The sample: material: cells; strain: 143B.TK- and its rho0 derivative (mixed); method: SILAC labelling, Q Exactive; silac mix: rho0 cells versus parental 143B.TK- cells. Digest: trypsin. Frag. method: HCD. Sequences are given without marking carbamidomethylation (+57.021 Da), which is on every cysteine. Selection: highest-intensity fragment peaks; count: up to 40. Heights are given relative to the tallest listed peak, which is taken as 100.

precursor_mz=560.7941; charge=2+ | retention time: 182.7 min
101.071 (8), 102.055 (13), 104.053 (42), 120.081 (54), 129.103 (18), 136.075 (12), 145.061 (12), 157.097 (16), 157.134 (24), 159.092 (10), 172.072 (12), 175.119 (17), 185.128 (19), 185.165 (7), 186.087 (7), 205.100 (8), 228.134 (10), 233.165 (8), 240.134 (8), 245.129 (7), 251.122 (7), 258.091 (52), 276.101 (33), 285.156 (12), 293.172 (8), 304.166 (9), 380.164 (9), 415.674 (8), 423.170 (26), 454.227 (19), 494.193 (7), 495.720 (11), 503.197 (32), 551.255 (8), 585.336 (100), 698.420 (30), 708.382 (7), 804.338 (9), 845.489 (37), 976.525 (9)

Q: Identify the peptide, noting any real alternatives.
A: {"[+43.0058]-TMFLPLAER": "99%"}

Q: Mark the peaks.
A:
102.055  imm(E)
104.053  imm(M)
120.081  imm(F)
145.061  b1+
157.134  LA-CO internal
175.119  y1+
185.128  LA internal
258.091  b2-H2O+
276.101  b2+
293.172  y5++
423.170  b3+
585.336  y5+
698.420  y6+
845.489  y7+
976.525  y8+